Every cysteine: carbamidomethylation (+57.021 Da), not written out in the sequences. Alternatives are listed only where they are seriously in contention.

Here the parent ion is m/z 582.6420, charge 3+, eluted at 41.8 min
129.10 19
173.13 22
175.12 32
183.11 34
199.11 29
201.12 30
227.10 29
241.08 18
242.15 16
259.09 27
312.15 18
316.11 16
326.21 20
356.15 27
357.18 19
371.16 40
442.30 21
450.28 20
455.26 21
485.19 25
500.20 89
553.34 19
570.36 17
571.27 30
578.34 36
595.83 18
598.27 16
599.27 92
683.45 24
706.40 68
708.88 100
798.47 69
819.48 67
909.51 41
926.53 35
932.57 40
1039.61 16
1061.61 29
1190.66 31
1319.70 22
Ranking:
1. LSEPEEELLQQFKR	99%
Modifications: none; Chemical formula: C77H124N20O26; Monoisotopic mass: 1744.8996 Da; Precursor error: +2.6 ppm; Share of listed intensity explained: 56%; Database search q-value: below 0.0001; Source protein: Inner nuclear membrane protein Man1 (LEMD3, Q9Y2U8); Species: Homo sapiens
Annotation: 173.13 (a2), 175.12 (y1), 183.11 (b2-18), 199.11 (EP-28 internal), 201.12 (b2), 227.10 (EP internal), 241.08 (EE-18 internal), 242.15 (LQ internal), 259.09 (EE internal), 312.15 (b3-18), 356.15 (EPE internal), 450.28 (y3), 485.19 (EPEE internal), 578.34 (y4), 595.83 (y9^2+), 598.27 (PEEEL internal), 706.40 (y5), 708.88 (y11^2+), 819.48 (y6), 932.57 (y7), 1061.61 (y8), 1190.66 (y9), 1319.70 (y10)

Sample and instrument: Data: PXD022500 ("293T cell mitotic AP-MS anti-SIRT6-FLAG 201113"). The sample was sourced from Homo sapiens. Recorded for this sample: strain: HEK293T; material: cells; treatment: paclitaxel (mitotic arrest); time: mitosis; medium: DMEM with 10% fetal bovine serum; extract: anti-FLAG immunoprecipitation, in-gel digest. Proteins were proteolysed with trypsin. Fragmentation by HCD; spectra measured on Q Exactive HF.